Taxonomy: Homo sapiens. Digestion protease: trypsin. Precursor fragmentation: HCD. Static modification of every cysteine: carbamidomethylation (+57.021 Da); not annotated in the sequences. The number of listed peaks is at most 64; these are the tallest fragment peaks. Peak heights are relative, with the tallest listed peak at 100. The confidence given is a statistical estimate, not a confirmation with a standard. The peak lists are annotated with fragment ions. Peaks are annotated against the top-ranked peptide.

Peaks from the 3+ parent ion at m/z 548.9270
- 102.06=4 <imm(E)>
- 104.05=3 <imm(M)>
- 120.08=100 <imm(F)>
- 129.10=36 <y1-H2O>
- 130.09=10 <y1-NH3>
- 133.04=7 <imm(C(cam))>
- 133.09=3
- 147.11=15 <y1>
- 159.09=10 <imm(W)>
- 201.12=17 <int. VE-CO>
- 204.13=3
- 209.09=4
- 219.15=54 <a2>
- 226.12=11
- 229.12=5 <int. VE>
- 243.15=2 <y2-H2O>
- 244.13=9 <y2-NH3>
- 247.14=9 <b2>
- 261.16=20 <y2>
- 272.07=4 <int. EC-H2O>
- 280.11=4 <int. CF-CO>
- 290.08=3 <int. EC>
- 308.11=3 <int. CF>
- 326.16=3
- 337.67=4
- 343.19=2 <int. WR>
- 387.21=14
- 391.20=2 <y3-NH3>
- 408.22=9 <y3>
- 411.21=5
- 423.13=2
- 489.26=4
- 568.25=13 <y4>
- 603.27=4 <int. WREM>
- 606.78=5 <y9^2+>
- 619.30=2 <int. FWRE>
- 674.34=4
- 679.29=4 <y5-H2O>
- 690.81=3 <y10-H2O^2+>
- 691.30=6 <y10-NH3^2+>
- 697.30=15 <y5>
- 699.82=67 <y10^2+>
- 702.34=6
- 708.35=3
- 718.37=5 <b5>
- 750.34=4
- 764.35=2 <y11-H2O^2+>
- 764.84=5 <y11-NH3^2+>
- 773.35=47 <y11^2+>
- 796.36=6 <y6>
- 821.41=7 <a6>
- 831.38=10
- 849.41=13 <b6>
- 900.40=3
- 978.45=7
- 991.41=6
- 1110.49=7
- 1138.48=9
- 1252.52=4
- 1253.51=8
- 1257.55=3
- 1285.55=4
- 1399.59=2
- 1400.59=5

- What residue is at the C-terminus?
  Lysine [K].

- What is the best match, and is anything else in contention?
  VFWREMVECFNK
Probability: 0.99

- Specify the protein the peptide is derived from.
  Delta(3,5)-Delta(2,4)-dienoyl-CoA isomerase, mitochondrial (ECH1, Q13011), residues 84 to 95.